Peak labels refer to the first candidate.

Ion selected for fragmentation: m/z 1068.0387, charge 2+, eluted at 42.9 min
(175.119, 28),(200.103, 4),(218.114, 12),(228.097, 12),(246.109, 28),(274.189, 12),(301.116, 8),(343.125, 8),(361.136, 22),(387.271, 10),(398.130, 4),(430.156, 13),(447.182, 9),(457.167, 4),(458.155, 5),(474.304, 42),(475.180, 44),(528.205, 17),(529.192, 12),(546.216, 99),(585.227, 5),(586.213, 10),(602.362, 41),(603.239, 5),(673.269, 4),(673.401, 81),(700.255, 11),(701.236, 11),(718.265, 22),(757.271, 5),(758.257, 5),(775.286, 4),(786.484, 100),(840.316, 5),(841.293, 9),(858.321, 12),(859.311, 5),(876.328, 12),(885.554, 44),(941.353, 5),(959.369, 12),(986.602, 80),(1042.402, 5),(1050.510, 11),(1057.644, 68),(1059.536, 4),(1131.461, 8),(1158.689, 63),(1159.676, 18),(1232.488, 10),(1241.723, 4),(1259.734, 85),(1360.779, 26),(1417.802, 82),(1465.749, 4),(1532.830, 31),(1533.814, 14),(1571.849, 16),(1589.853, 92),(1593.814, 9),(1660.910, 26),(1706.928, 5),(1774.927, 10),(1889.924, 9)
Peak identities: 786.484 = y7, 546.216 = b5, 1589.853 = y16, 1259.734 = y12, 1417.802 = y14, 673.401 = y6, 986.602 = y9, 1057.644 = y10, 1158.689 = y11, 475.180 = b4, 885.554 = y8, 474.304 = y4, 602.362 = y5, 1532.830 = y15, 175.119 = y1, 246.109 = b2, 1360.779 = y13, 361.136 = b3, 718.265 = b7, 528.205 = b5-H2O, 1571.849 = y16-H2O, 274.189 = y2, 228.097 = b2-H2O, 876.328 = b9, 858.321 = b9-H2O, 959.369 = b10-H2O, 218.114 = a2, 529.192 = b5-NH3, 700.255 = b7-H2O, 701.236 = b7-NH3, 1774.927 = y18, 586.213 = b6-NH3, 387.271 = y3, 447.182 = a4, 1131.461 = b12-H2O, 343.125 = b3-H2O, 301.116 = internal DNA, 585.227 = b6-H2O, 603.239 = b6, 859.311 = b9-NH3, 458.155 = b4-NH3, 757.271 = b8-H2O, 758.257 = b8-NH3, 775.286 = b8, 1241.723 = y12-H2O, 200.103 = internal AQ, 457.167 = b4-H2O
Call: [Carbamidomethyl]-TSDNAGDGTTTATVLAQSIVR, 0.20; or TSD[Carbamidomethyl]NAGDGTTTATVLAQSIVR, 0.05; or none of these, 0.75
Localization is not certain.
Observed mass: 2134.063 Da

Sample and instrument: The sample under study is from Burkholderia sp. H5.7(2011). Conditions of this sample: strain: SRS-46; genome: SAMN08567954; material: cells; treatment: untreated (no uranium); dose: 0 µM uranium; time: 1 day; medium: 4 M medium with 0.04% yeast extract. The protease here was trypsin. Instrument | Q Exactive.